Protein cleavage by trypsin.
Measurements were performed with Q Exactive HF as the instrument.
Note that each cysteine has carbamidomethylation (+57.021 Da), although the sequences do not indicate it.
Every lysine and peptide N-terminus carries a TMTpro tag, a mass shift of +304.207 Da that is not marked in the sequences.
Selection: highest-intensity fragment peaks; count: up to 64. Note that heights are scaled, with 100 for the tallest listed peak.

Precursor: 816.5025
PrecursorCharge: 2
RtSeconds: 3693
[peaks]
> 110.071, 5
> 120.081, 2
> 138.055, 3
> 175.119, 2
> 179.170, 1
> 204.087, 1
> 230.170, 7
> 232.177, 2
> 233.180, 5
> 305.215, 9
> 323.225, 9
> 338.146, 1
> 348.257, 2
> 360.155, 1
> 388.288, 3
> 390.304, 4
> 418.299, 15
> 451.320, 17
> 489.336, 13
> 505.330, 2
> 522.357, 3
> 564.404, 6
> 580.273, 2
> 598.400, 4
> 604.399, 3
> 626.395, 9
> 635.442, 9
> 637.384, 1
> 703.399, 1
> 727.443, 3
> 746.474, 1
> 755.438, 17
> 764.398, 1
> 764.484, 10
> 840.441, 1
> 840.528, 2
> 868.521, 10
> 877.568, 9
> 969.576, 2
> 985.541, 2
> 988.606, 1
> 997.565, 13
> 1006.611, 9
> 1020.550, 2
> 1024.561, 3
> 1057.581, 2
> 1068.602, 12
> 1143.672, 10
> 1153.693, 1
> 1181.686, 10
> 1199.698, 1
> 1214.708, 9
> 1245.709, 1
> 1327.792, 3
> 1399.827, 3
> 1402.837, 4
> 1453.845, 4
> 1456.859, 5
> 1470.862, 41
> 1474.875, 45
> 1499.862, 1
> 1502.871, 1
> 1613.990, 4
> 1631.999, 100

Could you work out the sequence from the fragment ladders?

Precursor neutral mass is 1630.990 Da (m/z 816.5025, charge state 2+).

Stepping through the y ions from the C-terminus, beginning from water plus a proton (19.018):
y1 451.320: +432.302 = K(+304.21)
y2 564.404: +113.084 = L/I
y3 635.442: +71.038 = A
y4 764.484: +129.042 = E
y5 877.568: +113.084 = L/I
y6 1006.611: +129.043 = E
y7 1143.672: +137.061 = H
y8 1214.708: +71.036 = A
From the final y ion to the full peptide (MH+): 417.29 = L/I with the terminal +304.21

From a start of one proton (1.007), the b ions read from the N-terminal end:
b1 418.299: +417.292 = L/I with the terminal +304.21
b2 489.336: +71.037 = A
b3 626.395: +137.059 = H
b4 755.438: +129.043 = E
b5 868.521: +113.083 = L/I
b6 997.565: +129.044 = E
b7 1068.602: +71.037 = A
b8 1181.686: +113.084 = L/I
What remains between the final b ion and the whole peptide (MH+, less water)? 432.30 = K(+304.21)

Record: peptide LAHEIEALK, matched; mass 1630.990 Da, calculated. Caveat: nothing in these steps tells L from I.

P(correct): 0.99
Ions assigned:
  1631.999 precursor
  451.320 y1
  755.438 b4
  418.299 b1
  489.336 b2
  997.565 b6
  1068.602 b7
  1181.686 b8
  1143.672 y7
  764.484 y4
  868.521 b5
  877.568 y5
  1214.708 y8
  305.215 tag ion
  626.395 b3
  635.442 y3
  1006.611 y6
  564.404 y2
  110.071 immonium H
  390.304 a1
  598.400 a3
  727.443 a4
  840.528 a5
  969.576 a6
  746.474 y4-H2O
  1153.693 a8
  988.606 y6-H2O
  338.146 int(AHE)